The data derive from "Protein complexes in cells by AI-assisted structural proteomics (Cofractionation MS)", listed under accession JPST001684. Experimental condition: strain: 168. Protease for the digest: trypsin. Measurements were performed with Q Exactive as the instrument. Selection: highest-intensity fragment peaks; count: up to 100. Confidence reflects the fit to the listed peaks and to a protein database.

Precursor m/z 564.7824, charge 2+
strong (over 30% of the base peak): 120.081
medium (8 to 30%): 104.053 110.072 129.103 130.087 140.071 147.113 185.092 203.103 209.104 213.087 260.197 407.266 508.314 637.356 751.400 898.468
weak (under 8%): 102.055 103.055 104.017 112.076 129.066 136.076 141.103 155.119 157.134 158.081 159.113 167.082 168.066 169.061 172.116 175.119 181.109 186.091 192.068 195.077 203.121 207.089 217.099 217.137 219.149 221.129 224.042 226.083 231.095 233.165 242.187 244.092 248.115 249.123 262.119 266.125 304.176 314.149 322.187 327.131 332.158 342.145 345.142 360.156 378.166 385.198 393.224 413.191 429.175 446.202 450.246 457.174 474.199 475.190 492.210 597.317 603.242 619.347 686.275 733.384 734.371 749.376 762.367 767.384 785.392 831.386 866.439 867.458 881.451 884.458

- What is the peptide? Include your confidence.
  ETFNETFLK 99%

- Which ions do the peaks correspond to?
  147.113 -> y1, 260.197 -> y2, 407.266 -> y3, 508.314 -> y4, 637.356 -> y5, 751.400 -> y6, 898.468 -> y7, 231.095 -> b2, 378.166 -> b3, 492.210 -> b4, 129.103 -> y1-18, 130.087 -> y1-17, 242.187 -> y2-18, 619.347 -> y5-18, 733.384 -> y6-18, 734.371 -> y6-17, 213.087 -> b2-18, 360.156 -> b3-18, 474.199 -> b4-18, 603.242 -> b5-18, 102.055 -> a1, 203.103 -> a2, 221.129 -> int TF-28, 226.083 -> int NE-18, 244.092 -> int NE, 249.123 -> int TF, 262.119 -> int FN, 327.131 -> int NET-18, 345.142 -> int NET, 120.081 -> Imm-F

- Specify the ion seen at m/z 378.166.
  m/z 378.166: b3, the first 3 residues (ETF), charge 1+.

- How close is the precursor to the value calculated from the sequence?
  Referenced to the computed m/z of 564.7822, the error is +0.3 ppm.

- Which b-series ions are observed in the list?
  b2, b3 and b4.

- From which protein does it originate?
  Uroporphyrinogen decarboxylase (hemE, P32395), residues 5 to 13.